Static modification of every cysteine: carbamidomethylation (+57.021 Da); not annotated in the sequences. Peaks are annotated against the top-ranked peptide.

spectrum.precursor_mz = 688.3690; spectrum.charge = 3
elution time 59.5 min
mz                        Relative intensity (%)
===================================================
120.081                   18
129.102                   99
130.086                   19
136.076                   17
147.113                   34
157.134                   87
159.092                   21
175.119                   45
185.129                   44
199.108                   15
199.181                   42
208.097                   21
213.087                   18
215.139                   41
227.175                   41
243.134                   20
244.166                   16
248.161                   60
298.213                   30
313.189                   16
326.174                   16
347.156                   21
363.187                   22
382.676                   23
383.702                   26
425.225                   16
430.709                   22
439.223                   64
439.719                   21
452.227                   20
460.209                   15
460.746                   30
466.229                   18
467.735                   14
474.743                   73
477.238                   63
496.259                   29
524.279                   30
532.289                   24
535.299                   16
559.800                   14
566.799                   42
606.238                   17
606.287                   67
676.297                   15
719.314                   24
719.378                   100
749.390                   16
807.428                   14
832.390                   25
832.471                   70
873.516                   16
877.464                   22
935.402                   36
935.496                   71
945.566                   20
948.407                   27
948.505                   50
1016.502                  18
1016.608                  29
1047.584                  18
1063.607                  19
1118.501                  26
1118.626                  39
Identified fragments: y1 +K (147.11) | y2 +T (248.16) | y3 +D (363.19) | y4 +N (477.24) | y5 +E (606.29) | b2 +AL (185.13) | b3 +Q (313.19) | b8++ (439.22) | b9++ +A (474.74) | b10++ +V (524.28) | b11++ +A (559.80) | y1-H2O (129.10) | y1-NH3 (130.09) | y4-NH3 (460.21) | b8-NH3++ (430.71) | b9-NH3++ (466.23) | a2 (157.13) | internal AIL (298.21)
Interpretation: ALQQGHNQAVAILLENDTK
Probability: 0.99
Modified residues: none | Calculated monoisotopic mass: 2062.0807 Da | Matched intensity: 38% | Backbone bonds with an ion: 11 of 18 | Protein's organism: Homo sapiens | Observed mass: 2062.085 Da

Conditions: Source species: Homo sapiens. Sample details: clinical group: histologically normal; time: adult; material: frontal cortex; extract: basic reversed-phase peptide fractionation; method: basic reversed-phase fractionation, LTQ Orbitrap Elite; fraction: 15. Ion dissociation was performed by HCD.